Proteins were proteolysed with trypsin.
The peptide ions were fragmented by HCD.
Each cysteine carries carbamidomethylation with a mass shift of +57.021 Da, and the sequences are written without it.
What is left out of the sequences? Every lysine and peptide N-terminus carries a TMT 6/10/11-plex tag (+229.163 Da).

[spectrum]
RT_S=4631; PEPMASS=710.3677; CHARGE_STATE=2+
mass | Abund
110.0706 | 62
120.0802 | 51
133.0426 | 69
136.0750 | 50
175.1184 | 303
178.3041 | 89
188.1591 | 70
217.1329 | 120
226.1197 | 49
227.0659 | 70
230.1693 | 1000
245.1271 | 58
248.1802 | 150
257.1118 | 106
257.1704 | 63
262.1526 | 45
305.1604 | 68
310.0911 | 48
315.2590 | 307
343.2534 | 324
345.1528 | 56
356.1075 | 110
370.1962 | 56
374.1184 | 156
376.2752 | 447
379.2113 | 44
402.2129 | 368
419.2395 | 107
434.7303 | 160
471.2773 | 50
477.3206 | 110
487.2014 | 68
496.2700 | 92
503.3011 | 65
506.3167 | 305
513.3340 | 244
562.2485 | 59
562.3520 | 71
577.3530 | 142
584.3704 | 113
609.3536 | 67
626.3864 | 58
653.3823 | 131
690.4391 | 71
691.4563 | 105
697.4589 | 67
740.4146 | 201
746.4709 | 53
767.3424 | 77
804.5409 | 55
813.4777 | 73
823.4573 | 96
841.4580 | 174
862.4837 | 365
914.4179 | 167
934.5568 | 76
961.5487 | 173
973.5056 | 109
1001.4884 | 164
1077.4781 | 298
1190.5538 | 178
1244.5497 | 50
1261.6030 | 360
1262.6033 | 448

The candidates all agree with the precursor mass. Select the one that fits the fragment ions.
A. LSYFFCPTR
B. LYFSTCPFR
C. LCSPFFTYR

It is B, LYFSTCPFR. b and y ions with a match: 4 for A, 11 for B and 3 for C.

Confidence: 99%
Identified fragments:
- 175.1184: y1
- 419.2395: y3
- 767.3424: y6
- 914.4179: y7
- 1077.4781: y8
- 343.2534: b1
- 506.3167: b2
- 653.3823: b3
- 740.4146: b4
- 841.4580: b5
- 1001.4884: b6
- 305.1604: y2-NH3
- 402.2129: y3-NH3
- 562.2485: y4-NH3
- 823.4573: b5-H2O
- 315.2590: a1
- 120.0802: F immonium
- 133.0426: C(cam) immonium
- 136.0750: Y immonium
- 230.1693: cleaved tag